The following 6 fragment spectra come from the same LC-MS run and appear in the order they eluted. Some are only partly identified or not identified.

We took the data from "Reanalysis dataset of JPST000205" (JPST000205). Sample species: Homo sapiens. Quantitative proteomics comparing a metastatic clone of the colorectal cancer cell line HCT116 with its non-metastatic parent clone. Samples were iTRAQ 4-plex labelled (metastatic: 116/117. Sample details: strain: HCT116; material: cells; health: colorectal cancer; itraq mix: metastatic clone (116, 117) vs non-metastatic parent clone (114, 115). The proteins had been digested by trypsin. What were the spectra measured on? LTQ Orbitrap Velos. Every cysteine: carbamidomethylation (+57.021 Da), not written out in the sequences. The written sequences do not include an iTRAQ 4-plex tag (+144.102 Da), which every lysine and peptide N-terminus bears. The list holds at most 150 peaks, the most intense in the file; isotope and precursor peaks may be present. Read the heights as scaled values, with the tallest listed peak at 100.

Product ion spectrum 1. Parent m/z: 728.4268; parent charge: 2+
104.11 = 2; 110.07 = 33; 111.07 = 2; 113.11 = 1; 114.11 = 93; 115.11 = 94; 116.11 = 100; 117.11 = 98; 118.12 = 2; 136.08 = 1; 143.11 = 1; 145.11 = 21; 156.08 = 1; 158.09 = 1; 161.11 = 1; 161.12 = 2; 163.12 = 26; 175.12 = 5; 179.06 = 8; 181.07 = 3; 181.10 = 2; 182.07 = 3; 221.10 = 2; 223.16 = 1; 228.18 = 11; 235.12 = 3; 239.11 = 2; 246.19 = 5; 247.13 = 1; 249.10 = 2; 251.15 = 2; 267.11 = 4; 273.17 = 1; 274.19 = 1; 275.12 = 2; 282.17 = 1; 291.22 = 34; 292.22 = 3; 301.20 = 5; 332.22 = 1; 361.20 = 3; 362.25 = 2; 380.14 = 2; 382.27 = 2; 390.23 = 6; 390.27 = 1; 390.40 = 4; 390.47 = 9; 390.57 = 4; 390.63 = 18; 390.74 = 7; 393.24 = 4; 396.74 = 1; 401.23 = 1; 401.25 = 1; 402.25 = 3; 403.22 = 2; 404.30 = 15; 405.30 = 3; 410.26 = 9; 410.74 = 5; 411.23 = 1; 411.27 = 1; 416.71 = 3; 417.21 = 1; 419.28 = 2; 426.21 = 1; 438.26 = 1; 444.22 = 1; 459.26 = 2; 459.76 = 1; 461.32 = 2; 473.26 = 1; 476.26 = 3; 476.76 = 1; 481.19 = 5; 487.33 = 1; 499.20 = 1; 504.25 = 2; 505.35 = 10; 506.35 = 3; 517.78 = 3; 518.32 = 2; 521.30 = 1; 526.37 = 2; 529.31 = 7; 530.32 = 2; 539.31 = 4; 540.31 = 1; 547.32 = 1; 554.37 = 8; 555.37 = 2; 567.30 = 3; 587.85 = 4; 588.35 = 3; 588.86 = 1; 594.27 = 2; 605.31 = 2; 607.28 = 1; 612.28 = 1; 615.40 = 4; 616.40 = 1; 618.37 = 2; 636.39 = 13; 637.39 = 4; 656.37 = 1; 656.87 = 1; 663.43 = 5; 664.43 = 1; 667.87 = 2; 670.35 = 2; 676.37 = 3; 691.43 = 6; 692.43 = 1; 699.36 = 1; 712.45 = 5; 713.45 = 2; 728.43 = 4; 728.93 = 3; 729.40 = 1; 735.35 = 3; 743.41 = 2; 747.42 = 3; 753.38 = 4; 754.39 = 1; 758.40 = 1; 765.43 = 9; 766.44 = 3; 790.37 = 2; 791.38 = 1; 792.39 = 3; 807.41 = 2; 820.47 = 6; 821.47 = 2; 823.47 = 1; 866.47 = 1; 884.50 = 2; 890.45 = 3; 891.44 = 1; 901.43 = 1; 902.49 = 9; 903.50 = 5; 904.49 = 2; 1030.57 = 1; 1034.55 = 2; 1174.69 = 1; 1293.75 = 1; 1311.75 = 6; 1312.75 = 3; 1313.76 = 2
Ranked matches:
#1 HKHEMTLK - 0.99
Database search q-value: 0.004 | Order not shown by the fragments: none
Fragment annotation: 116.11 reporter ion; 117.11 reporter ion; 115.11 reporter ion; 114.11 reporter ion; 291.22 y1; 110.07 imm(H); 145.11 tag ion; 404.30 y2; 636.39 y4; 505.35 y3; 902.49 y6; 765.43 y5; 554.37 b2; 820.47 b4; 691.43 b3; 410.74 b4++; 903.50 y6 M+1; 663.43 a3; 587.85 y7++; 539.31 internal KHE; 728.43 p++; 637.39 y4 M+1; 517.78 b6-H2O++; 747.42 y5-H2O; 766.44 y5 M+1; 506.35 y3 M+1; 292.22 y1 M+1; 588.35 y7++ M+1; 405.30 y2 M+1; 476.26 b5++; 728.93 p++ M+1; 118.12 reporter ion M+1; 670.35 internal KHEM; 555.37 b2 M+1; 526.37 a2; 111.07 imm(H) M+1; 821.47 b4 M+1; 904.49 y6 M+2; 618.37 y4-H2O; 1034.55 b6-H2O; 499.20 internal HEMT; 487.33 y3-H2O; 521.30 internal KHE-H2O; 692.43 b3 M+1; 540.31 internal KHE M+1; 476.76 b5++ M+1; 1174.69 y7; 588.86 y7++ M+2; 282.17 b1; 664.43 a3 M+1; 411.23 b4++ M+1; 274.19 y1-NH3

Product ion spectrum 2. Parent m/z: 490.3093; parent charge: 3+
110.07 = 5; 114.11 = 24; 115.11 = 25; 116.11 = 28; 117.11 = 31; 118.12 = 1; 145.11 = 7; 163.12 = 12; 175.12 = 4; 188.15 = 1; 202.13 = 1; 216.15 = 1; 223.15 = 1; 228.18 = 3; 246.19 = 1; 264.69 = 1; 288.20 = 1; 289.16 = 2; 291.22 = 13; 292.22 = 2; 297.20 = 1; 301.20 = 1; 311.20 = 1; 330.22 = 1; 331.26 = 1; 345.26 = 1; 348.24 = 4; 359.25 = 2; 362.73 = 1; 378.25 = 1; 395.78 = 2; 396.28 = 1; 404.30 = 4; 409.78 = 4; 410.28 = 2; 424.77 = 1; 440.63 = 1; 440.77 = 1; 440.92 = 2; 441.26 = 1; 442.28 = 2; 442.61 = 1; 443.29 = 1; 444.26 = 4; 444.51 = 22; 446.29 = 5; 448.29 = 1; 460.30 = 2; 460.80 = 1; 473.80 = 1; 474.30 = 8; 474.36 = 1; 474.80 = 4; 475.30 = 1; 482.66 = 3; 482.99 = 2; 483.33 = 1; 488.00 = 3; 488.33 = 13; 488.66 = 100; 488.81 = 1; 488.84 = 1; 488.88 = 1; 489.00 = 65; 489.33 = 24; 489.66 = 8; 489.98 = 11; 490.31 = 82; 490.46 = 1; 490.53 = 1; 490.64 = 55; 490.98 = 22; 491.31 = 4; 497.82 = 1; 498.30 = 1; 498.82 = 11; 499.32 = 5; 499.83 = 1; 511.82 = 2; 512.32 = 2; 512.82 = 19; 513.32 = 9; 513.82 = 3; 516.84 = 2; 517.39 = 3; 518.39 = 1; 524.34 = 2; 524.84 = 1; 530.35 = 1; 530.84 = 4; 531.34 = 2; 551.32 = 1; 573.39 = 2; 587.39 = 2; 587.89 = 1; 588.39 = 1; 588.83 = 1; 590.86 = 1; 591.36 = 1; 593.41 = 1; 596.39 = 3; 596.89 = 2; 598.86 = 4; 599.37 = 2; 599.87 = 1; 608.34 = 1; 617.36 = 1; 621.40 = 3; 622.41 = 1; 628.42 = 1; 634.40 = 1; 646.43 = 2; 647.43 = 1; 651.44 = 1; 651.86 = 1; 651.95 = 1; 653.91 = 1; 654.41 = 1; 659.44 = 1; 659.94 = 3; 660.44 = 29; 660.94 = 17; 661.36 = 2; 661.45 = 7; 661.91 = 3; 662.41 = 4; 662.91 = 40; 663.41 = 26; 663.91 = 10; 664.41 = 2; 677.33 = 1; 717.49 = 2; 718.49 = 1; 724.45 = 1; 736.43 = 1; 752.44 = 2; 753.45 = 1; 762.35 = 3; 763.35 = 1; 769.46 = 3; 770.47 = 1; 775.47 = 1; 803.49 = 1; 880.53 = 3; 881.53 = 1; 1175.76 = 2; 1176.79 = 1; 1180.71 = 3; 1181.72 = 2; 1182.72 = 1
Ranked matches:
#1 GKFMKPGK - 0.90
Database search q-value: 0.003 | Order not shown by the fragments: none
Fragment annotation: 490.31 p+++; 490.64 p+++ M+1; 117.11 reporter ion; 116.11 reporter ion; 115.11 reporter ion; 114.11 reporter ion; 490.98 p+++ M+2; 512.82 b5++; 291.22 y1; 513.32 b5++ M+1; 145.11 tag ion; 491.31 p+++ M+3; 348.24 y2; 621.40 b3; 513.82 b5++ M+2; 752.44 b4; 359.25 y4++; 717.49 y4; 292.22 y1 M+1; 498.30 y6++; 593.41 a3; 634.40 y7++; 330.22 y2-H2O; 724.45 a4; 424.77 y5++; 118.12 reporter ion M+1; 753.45 b4 M+1; 311.20 b3++; 202.13 b1; 622.41 b3 M+1; 223.15 y3++; 718.49 y4 M+1

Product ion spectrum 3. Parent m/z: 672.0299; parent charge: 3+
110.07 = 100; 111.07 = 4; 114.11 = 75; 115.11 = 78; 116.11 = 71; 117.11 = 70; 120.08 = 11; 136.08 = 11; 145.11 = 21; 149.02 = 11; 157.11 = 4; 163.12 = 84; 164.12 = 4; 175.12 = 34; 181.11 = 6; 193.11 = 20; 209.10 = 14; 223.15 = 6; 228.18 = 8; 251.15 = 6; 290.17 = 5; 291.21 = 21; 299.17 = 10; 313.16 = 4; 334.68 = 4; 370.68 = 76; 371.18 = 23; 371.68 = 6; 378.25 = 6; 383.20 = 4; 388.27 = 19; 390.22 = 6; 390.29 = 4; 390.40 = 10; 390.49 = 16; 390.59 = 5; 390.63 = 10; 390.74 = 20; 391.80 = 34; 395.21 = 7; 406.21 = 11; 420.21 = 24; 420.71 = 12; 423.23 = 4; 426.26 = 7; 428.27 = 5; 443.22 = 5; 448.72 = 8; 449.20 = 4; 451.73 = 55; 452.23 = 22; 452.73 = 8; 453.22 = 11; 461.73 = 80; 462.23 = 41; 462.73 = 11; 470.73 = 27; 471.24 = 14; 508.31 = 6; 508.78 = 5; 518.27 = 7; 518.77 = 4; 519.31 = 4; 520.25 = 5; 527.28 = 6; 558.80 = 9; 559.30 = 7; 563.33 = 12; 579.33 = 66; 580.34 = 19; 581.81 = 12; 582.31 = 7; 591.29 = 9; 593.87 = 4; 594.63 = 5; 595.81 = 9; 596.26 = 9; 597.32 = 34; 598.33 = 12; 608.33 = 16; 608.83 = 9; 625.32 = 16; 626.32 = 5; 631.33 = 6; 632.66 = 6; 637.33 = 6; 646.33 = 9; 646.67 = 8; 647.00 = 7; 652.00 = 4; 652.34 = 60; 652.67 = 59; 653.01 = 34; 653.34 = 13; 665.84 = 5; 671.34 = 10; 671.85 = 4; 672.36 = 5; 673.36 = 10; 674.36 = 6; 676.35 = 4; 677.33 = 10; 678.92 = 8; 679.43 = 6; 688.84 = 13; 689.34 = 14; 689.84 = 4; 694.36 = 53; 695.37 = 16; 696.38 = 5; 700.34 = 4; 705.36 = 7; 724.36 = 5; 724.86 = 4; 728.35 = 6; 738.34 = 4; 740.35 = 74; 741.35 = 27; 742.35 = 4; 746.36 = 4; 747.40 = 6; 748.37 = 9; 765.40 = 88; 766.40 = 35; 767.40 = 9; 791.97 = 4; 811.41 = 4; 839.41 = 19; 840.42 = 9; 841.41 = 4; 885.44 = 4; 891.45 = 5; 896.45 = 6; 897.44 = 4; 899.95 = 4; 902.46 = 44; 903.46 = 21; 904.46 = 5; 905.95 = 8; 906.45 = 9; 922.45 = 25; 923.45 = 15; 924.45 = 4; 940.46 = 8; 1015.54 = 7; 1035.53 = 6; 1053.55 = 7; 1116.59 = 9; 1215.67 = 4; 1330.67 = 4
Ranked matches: unknown

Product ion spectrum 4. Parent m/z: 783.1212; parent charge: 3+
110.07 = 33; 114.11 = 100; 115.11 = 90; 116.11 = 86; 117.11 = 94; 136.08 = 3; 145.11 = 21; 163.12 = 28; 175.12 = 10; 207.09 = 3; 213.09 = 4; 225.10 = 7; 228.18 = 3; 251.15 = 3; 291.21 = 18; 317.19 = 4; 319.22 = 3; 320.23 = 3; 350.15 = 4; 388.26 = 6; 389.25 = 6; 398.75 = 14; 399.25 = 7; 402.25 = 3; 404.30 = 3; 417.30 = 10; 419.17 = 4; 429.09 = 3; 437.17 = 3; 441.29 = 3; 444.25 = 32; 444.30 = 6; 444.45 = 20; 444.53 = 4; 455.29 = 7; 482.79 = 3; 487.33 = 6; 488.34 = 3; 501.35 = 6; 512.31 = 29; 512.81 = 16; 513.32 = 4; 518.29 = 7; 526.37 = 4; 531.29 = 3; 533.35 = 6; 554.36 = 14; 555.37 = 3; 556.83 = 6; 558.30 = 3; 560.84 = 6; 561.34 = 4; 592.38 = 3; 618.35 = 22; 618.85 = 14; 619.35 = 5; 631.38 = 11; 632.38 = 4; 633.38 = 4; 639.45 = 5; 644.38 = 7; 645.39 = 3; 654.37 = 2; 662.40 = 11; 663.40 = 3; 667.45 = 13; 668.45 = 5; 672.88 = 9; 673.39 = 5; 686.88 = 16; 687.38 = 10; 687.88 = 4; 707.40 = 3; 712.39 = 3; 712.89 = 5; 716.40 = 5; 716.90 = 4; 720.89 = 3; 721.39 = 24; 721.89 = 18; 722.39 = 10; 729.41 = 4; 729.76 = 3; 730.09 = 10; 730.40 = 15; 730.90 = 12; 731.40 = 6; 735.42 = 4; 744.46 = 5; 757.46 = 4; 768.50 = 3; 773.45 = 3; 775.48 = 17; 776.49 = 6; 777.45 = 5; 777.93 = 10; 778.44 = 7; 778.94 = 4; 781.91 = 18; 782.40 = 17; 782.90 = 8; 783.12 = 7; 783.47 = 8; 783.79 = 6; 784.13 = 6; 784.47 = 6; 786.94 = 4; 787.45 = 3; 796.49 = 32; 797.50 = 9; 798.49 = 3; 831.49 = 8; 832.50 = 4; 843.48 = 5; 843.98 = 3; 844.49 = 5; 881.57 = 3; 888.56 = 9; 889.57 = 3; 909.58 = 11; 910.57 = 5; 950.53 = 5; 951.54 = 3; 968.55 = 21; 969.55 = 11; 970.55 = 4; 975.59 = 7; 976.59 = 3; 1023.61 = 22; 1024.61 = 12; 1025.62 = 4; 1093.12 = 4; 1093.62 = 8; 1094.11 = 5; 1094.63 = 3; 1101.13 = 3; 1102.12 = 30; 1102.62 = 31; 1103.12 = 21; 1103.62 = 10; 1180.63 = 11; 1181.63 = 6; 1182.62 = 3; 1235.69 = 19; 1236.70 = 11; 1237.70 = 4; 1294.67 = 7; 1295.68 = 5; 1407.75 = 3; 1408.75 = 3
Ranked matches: not identified

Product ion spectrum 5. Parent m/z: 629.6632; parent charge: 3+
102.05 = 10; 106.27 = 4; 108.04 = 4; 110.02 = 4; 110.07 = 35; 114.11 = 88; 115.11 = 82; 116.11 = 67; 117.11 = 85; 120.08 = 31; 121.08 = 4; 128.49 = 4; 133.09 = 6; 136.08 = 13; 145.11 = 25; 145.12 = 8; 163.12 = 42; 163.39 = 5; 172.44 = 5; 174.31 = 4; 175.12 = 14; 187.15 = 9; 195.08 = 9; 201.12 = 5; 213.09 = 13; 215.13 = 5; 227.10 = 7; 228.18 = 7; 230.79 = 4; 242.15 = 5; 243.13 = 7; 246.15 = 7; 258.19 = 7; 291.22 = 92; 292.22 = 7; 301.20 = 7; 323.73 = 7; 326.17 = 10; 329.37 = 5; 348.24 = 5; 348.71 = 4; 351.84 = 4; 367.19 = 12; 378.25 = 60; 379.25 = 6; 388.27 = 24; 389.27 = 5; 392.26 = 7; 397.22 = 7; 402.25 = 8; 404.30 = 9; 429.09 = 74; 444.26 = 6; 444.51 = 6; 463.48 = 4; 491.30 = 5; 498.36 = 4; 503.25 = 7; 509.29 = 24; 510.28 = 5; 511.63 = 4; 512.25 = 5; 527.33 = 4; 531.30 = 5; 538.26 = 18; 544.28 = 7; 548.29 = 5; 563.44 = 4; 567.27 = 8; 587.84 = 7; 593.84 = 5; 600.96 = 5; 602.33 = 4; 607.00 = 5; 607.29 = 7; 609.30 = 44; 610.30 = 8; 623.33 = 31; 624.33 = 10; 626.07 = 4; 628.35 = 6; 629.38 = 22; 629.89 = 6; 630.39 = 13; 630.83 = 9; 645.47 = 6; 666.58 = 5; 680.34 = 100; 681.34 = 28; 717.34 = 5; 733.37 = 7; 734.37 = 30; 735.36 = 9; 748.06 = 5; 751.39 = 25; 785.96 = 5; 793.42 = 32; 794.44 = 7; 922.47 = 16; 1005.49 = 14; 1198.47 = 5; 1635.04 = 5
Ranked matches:
#1 TYEAALETIQNMSK - 0.99
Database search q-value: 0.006 | Order not shown by the fragments: Y2-E3, T8-I9
Fragment annotation: 680.34 b5; 291.22 y1; 114.11 reporter ion; 117.11 reporter ion; 115.11 reporter ion; 116.11 reporter ion; 378.25 y2; 609.30 b4; 793.42 b6; 623.33 y4; 734.37 y5-NH3; 681.34 b5 M+1; 751.39 y5; 145.11 tag ion; 509.29 y3; 538.26 b3; 922.47 b7; 1005.49 b8-H2O; 136.08 imm(Y); 367.19 y5-H2O++; 102.05 imm(E); 624.33 y4 M+1; 735.36 y5-NH3 M+1; 187.15 internal TI-CO; 610.30 b4 M+1; 243.13 internal LE; 292.22 y1 M+1; 246.15 b1; 379.25 y2 M+1; 215.13 internal TI; 242.15 internal IQ

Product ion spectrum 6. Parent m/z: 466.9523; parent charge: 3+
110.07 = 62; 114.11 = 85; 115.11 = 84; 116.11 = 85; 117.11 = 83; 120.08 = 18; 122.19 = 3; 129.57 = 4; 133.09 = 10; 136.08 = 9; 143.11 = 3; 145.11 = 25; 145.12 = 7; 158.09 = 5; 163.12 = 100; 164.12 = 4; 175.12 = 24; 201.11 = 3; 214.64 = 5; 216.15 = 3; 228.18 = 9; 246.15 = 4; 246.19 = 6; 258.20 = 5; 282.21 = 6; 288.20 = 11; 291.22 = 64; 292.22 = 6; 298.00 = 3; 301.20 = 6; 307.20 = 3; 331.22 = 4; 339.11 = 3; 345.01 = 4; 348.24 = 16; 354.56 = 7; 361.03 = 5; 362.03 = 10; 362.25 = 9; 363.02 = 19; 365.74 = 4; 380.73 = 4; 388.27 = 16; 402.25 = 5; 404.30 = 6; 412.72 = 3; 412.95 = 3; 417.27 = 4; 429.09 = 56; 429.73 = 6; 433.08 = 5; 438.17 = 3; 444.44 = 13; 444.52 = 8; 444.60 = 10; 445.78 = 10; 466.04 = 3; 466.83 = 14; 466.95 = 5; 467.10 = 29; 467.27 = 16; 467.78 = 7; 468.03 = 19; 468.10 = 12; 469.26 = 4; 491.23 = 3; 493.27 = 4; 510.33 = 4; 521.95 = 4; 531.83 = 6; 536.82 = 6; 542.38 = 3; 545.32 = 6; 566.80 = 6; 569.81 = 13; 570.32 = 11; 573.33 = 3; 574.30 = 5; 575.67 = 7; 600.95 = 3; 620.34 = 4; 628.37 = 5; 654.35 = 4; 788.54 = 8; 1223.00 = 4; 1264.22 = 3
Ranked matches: unidentified